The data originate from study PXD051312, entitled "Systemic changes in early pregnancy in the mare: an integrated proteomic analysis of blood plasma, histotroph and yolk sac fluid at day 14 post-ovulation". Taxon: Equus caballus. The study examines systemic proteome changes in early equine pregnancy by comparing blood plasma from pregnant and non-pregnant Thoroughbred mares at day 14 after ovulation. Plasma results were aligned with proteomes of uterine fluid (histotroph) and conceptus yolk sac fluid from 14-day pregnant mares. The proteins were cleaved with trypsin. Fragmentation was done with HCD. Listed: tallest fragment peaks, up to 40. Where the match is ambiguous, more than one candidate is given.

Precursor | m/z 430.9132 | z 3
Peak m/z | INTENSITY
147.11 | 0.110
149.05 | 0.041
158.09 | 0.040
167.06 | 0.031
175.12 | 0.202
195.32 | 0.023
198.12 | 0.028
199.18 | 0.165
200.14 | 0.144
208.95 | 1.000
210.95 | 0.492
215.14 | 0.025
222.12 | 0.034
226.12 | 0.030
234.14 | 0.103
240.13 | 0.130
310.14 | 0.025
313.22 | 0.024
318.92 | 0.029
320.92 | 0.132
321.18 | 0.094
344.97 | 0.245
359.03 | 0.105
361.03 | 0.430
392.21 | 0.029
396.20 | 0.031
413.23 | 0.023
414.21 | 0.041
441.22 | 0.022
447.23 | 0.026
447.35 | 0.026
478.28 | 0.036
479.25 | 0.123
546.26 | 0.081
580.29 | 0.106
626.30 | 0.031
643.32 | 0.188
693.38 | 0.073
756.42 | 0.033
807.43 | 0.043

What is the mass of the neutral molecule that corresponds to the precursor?
1289.718 Da, from (m/z − 1.00728) × 3.

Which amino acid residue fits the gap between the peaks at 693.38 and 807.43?
The spacing of 114.05 matches asparagine (N), whose residue mass is 114.04.

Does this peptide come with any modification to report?
Modifications to report: none.

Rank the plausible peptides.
{"IIEKNLTSASSK": 0.99}

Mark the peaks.
| m/z | ion |
|---|---|
| 199.18 | a2 |
| 479.25 | y5 |
| 147.11 | y1 |
| 580.29 | y6 |
| 234.14 | y2 |
| 321.18 | y3 |
| 693.38 | y7 |
| 807.43 | y8 |
| 392.21 | y4 |

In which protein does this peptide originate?
Cytosol aminopeptidase (LAP3, A0A3Q2HRL1), residues 244 to 255 (shared; other genes: 1).